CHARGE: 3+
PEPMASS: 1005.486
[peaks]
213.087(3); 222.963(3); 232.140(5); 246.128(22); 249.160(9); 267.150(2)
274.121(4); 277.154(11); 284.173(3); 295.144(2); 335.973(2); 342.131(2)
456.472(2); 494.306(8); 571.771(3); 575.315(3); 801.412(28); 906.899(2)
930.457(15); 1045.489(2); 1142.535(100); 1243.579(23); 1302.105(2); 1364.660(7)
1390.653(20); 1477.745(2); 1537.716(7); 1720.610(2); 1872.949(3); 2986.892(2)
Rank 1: YLLNGLEKGESC[Carbamidomethyl]IFFTPDEPETIEGR (very likely, 90%)
Modified residues: carbamidomethylation on C12
Theoretical neutral mass: 3013.4379 Da
Matched intensity: 91%
Cleavages seen: 11 of 25
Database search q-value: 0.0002
Species: Nitrososphaera viennensis
Order not shown by the fragments: Y1-L2, L3-C12, P20-E21, T22-E24, G25-R26
Identified fragments: y2 = 232.140, y5 = 575.315, y7 = 801.412, y8 = 930.457, y9 = 1045.489, y10 = 1142.535, y10++ = 571.771, y11 = 1243.579, y12 = 1390.653, y13 = 1537.716, b2 = 277.154, b12 = 1364.660, b13 = 1477.745, b16 = 1872.949, a2 = 249.160, int(PD) = 213.087, int(C[Carbamidomethyl]I-CO) = 246.128, int(FF-CO) = 267.150, int(C[Carbamidomethyl]I) = 274.121, int(FF) = 295.144, int(PDE) = 342.131

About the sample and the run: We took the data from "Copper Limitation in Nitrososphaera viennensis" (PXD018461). The sample was obtained from Nitrososphaera viennensis EN76. Proteins were cut into peptides with trypsin. The mass spectrometer was Q Exactive Plus. Where isotope peaks gave a fragment's charge, it was converted to its singly charged m/z.